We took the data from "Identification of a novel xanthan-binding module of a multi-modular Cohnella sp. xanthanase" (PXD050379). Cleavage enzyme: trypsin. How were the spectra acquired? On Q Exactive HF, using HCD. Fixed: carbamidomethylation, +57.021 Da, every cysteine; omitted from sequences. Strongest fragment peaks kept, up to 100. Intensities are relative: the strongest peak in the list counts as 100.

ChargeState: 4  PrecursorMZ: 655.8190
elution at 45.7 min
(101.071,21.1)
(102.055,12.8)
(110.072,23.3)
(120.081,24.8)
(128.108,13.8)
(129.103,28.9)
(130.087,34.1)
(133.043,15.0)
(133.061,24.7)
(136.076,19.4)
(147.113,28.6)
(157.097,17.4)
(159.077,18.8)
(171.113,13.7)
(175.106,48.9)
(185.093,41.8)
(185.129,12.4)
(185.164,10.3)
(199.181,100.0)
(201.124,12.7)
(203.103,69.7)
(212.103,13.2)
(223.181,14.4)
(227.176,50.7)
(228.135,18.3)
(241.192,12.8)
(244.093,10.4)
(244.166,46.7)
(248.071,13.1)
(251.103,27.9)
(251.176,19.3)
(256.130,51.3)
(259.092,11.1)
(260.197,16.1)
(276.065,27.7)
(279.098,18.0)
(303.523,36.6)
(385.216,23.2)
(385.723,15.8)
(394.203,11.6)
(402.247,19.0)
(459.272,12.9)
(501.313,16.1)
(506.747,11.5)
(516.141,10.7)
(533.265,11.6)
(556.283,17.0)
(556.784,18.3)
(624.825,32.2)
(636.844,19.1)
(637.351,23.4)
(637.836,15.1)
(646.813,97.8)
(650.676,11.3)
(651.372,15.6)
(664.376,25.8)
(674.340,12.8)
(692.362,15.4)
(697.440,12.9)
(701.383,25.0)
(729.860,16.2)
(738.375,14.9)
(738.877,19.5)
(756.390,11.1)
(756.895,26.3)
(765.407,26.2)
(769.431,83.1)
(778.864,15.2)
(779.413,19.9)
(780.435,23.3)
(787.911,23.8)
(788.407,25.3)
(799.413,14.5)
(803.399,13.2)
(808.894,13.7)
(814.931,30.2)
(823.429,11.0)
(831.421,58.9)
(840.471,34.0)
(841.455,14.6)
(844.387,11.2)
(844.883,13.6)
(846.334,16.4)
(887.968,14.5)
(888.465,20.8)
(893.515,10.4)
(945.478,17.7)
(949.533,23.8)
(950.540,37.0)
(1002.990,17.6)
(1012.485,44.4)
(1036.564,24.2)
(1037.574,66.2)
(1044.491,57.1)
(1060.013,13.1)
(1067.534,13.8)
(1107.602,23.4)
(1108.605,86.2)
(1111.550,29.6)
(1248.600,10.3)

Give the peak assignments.
147.113 [y1 +K]; 244.166 [y2 +P]; 1111.550 [y10]; 556.283 [y10++]; 1248.600 [y11 +H]; 674.340 [y12++ +V]; 738.375 [y13++ +Q]; 787.911 [y14++ +V]; 831.421 [y15++ +S]; 887.968 [y16++ +L]; 945.478 [y17++ +D]; 1002.990 [y18++ +D]; 1060.013 [y19++ +N]; 227.176 [b2 +LL]; 846.334 [b7]; 129.103 [y1-H2O]; 130.087 [y1-NH3]; 729.860 [y13-NH3++]; 199.181 [a2]; 101.071 [Imm-Q]; 110.072 [Imm-H]; 133.043 [Imm-C(cam)]; 136.076 [Imm-Y]; 556.784 [y10++ M+1]; 738.877 [y13++ M+1]; 788.407 [y14++ M+1]; 888.465 [y16++ M+1]

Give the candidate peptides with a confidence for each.
LLDCNDDLSVQVHPNDHYAGLPK
Conf.: 0.99

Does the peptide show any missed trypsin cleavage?
No site was missed.

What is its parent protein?
Mannose-6-phosphate isomerase (KB449_19670, A0ABT6TKF0, Cohnella hashimotonis), residues 94 to 116.